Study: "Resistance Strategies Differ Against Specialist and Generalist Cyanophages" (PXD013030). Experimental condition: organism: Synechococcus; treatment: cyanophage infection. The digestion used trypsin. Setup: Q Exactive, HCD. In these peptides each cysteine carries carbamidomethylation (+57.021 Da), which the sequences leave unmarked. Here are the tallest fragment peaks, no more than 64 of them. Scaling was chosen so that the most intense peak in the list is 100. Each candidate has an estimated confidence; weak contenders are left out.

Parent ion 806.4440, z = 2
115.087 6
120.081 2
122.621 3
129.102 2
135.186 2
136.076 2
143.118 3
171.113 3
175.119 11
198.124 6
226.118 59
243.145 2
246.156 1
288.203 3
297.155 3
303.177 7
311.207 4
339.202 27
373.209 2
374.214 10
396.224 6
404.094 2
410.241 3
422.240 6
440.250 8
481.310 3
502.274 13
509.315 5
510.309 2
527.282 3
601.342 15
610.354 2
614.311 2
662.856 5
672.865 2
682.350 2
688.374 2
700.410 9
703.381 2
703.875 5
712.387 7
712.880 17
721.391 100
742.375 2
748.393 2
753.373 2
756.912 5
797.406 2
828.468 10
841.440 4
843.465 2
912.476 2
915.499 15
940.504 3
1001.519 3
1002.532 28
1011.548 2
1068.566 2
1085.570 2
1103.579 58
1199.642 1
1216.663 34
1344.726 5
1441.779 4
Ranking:
1. VAPQITSSQVVQAGAR [firm, 99%]
Modified residues: none
Molecular formula: C68H118N22O23
Monoisotopic mass: 1610.8740 Da
Mass error: -0.4 ppm
Explained intensity: 86%
Cleavages seen: 15 of 15
Measured neutral mass: 1610.873 Da
Order not fixed by the main ion series: none
Fragment assignments: 143.118 [a2]; 171.113 [b2]; 175.119 [y1]; 198.124 [int. PQ-CO]; 226.118 [int. PQ]; 246.156 [y2]; 297.155 [int. APQ]; 303.177 [y3]; 339.202 [int. PQI]; 374.214 [y4]; 396.224 [b4]; 410.241 [int. APQI]; 440.250 [int. PQIT]; 502.274 [y5]; 527.282 [int. PQITS]; 601.342 [y6]; 610.354 [b6]; 614.311 [int. PQITSS]; 672.865 [y13^2]; 700.410 [y7]; 712.387 [y14-H2O^2]; 712.880 [y14-NH3^2]; 721.391 [y14^2]; 748.393 [y15-NH3^2]; 756.912 [y15^2]; 828.468 [y8]; 912.476 [b9]; 915.499 [y9]; 1002.532 [y10]; 1011.548 [b10]; 1085.570 [y11-H2O]; 1103.579 [y11]; 1199.642 [y12-NH3]; 1216.663 [y12]; 1344.726 [y13]; 1441.779 [y14]